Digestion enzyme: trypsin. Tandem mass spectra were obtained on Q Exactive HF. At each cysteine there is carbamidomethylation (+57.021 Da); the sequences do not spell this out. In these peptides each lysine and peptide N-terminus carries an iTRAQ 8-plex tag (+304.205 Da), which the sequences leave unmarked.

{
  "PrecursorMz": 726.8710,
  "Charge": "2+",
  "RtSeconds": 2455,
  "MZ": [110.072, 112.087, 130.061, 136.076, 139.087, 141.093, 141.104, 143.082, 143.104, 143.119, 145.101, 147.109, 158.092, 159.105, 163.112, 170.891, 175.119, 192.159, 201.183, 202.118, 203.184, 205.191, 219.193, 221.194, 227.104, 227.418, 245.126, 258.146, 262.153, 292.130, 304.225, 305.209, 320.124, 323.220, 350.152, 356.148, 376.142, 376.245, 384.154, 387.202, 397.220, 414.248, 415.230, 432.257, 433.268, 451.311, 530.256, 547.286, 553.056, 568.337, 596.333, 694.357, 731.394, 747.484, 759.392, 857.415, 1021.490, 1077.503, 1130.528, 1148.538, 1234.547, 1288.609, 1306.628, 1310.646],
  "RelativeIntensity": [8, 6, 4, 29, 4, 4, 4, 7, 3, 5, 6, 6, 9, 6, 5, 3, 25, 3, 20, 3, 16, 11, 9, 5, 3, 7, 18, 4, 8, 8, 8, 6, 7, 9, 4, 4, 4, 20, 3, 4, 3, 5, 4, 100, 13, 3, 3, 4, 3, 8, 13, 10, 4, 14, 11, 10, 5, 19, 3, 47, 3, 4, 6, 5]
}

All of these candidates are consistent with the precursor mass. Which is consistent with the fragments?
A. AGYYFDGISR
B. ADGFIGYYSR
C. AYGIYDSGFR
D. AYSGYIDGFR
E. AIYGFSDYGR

Which one? A, AGYYFDGISR.

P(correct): 99%
Identified fragments: 112.087 -> imm R-NH3; 136.076 -> imm Y; 158.092 -> y1-NH3; 175.119 -> y1; 245.126 -> y2-NH3; 258.146 -> internal-GIS; 262.153 -> y2; 320.124 -> internal-FDG; 376.245 -> b1; 384.154 -> internal-GYY; 414.248 -> y4-H2O; 415.230 -> y4-NH3; 432.257 -> y4; 433.268 -> b2; 530.256 -> y5-NH3; 547.286 -> y5; 568.337 -> a3; 596.333 -> b3; 694.357 -> y6; 759.392 -> b4; 857.415 -> y7; 1021.490 -> b6; 1077.503 -> y9